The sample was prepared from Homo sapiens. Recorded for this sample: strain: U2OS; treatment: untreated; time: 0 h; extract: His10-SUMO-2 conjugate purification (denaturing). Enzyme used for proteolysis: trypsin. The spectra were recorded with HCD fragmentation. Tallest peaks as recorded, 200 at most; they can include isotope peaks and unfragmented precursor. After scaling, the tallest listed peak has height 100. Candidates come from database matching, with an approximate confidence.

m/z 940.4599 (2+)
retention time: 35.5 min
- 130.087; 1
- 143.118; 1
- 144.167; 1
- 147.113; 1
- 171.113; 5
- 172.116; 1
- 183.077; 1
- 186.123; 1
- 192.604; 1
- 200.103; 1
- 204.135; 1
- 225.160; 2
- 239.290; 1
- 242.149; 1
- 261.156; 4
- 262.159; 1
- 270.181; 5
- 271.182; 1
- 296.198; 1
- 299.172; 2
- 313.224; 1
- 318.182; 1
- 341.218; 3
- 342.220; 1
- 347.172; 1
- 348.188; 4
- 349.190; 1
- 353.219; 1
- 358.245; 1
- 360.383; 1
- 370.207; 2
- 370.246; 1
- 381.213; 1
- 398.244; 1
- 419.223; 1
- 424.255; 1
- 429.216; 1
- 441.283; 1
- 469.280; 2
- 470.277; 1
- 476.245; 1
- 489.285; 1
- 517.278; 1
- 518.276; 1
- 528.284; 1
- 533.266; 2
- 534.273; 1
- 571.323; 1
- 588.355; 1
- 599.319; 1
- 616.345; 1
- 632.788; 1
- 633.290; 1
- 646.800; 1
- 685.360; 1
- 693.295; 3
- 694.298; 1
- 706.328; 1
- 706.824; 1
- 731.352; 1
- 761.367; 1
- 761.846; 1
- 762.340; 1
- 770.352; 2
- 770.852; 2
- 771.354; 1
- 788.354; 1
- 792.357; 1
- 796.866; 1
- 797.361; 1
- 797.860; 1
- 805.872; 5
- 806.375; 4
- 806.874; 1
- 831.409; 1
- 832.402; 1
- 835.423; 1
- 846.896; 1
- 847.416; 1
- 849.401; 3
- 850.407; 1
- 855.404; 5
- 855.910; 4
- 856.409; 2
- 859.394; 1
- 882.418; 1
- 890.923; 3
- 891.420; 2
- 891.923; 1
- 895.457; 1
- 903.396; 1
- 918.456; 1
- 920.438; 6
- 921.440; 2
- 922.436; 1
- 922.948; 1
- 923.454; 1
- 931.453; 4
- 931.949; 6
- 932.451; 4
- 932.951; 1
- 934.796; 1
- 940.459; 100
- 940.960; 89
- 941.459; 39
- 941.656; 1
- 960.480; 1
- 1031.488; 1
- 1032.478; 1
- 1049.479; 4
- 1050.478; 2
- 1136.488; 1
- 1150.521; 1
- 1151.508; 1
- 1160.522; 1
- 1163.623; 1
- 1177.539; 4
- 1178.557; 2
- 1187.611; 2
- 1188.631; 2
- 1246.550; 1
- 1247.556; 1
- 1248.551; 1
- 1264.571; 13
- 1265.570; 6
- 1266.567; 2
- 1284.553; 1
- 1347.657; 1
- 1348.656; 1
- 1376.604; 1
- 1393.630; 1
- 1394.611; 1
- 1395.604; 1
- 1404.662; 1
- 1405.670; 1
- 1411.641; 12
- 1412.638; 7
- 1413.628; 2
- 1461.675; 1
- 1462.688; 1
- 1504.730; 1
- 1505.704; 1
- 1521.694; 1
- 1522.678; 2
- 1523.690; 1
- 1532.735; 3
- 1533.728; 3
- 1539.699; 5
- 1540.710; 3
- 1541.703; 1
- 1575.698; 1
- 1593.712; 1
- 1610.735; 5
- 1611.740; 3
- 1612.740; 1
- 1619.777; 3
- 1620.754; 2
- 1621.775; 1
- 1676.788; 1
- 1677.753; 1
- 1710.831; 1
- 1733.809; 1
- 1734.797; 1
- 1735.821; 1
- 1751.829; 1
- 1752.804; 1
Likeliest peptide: VAVAQFSQEARC[+57.0215]GGASGGK
Posterior probability: 99%
Modified residues: carbamidomethylation on C12
Chemical formula: C77H126N26O27S
Theoretical neutral mass: 1878.9006 Da
Share of listed intensity explained: 92%
From protein: Sal-like protein 1 (SALL1, Q9NSC2)
Residues the ladder does not order: none
Assigned peaks: p(2+) = 940.459, p(2+) 13C = 940.960, p(2+) 13C2 = 941.459, y(13) = 1264.571, y(14) = 1411.641, y(14) 13C = 1412.638, y(13) 13C = 1265.570, p-NH3(2+) = 931.949, y(10) = 920.438, y(16)(2+) = 805.872, y(16) = 1610.735, b(3) = 270.181, b(2) = 171.113, y(15) = 1539.699, y(17)(2+) = 855.404, y(4) = 348.188, y(12) = 1177.539, y(16)(2+) 13C = 806.375, y(17)(2+) 13C = 855.910, p-H2O(2+) = 931.453, p-NH3(2+) 13C = 932.451, y(11) = 1049.479, y(3) = 261.156, y(15) 13C = 1540.710, y(16) 13C = 1611.740, y(9) = 849.401, b(4) = 341.218, b(15) = 1532.735, y(8) = 693.295, b(15) 13C = 1533.728, b(16) = 1619.777, y(18)(2+) = 890.923, y(18)(2+) 13C = 891.420, y(15)(2+) 13C = 770.852, b(11) = 1187.611, y(10) 13C = 921.440, y(13) 13C2 = 1266.567, AVAQ internal = 370.207, y(15)(2+) = 770.352, b(5) = 469.280, y(17)(2+) 13C2 = 856.409, VAQ internal = 299.172, y(11) 13C = 1050.478, y(15)-NH3 = 1522.678, y(7) = 533.266, y(5) = 419.223, y(14)-NH3 13C = 1395.604, b(17) = 1676.788, y(2) = 204.135, y(16)(2+) 13C2 = 806.874, y(13)-NH3 = 1247.556, y(6) = 476.245, AQ internal = 200.103, y(14)-NH3 = 1394.611, y(13)-H2O = 1246.550, b(13) = 1404.662, a(2) = 143.118, b(6) = 616.345, y(10) 13C2 = 922.436, b(9) = 960.480, p-NH3(2+) 13C2 = 932.951, a(15) = 1504.730, b(12) = 1347.657, y(14)-H2O = 1393.630, y(18)(2+) 13C2 = 891.923, y(14)(2+) 13C = 706.824, y(1) = 147.113, y(14)(2+) = 706.328, y(9) 13C = 850.407, b(18) = 1733.809, y(15)-NH3 13C = 1523.690, a(4) = 313.224, y(15)-NH3(2+) = 761.846, y(16) 13C2 = 1612.740, y(12)-NH3 = 1160.522, b(13) 13C = 1405.670, y(16)-NH3 = 1593.712, y(13)-NH3 13C = 1248.551, y(15)(2+) 13C2 = 771.354, y(8) 13C = 694.298, y(15) 13C2 = 1541.703, y(13)(2+) = 632.788, a(5) = 441.283, AVA internal = 242.149, y(15)-H2O = 1521.694, y(13)(2+) 13C = 633.290, y(16)-NH3(2+) 13C = 797.860, b(4) 13C = 342.220, b(12) 13C = 1348.656, y(16)-NH3(2+) = 797.361, b(14)(2+) = 731.352, AQF internal = 347.172, y(16)-H2O(2+) = 796.866, b(3) 13C = 271.182, y(18)-NH3(2+) = 882.418, b(7)-H2O = 685.360, y(4) 13C = 349.190, a(6) = 588.355, b(6)-NH3 = 599.319, y(2)-H2O = 186.123, y(7) 13C = 534.273, y(17)-NH3(2+) = 846.896, y(1)-NH3 = 130.087, y(3) 13C = 262.159, b(2) 13C = 172.116